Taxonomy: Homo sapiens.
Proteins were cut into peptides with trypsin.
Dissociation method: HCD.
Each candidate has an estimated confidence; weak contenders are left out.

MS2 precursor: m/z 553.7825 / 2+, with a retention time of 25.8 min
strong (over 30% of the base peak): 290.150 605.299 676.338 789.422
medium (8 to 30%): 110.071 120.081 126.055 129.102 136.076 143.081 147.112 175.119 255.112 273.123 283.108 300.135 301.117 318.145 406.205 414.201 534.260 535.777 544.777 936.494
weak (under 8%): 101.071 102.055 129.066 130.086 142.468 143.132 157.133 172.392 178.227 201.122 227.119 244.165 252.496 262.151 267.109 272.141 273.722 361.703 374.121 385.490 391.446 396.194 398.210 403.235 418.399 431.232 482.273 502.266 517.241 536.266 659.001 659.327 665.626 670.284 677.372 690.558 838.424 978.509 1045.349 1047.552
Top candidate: [Acetyl]-QFIAAQGSSR
ID confidence: high
Elemental formula: C47H75N15O16
Calculated mass: 1105.5516 Da
Precursor error: -1.1 ppm
Source protein: Bifunctional glutamate/proline--tRNA ligase (EPRS1, P07814)
Species: Homo sapiens
Order not shown by the fragments: G7-S8
Marked peaks: 101.071 imm(Q); 120.081 imm(F); 143.081 a1; 175.119 y1; 262.151 y2; 290.150 a2; 300.135 b2-H2O; 301.117 b2-NH3; 318.145 b2; 403.235 a3; 406.205 y4; 414.201 b3-NH3; 431.232 b3; 502.266 b4; 517.241 y5-NH3; 534.260 y5; 544.777 prec-H2O^2; 605.299 y6; 676.338 y7; 789.422 y8; 936.494 y9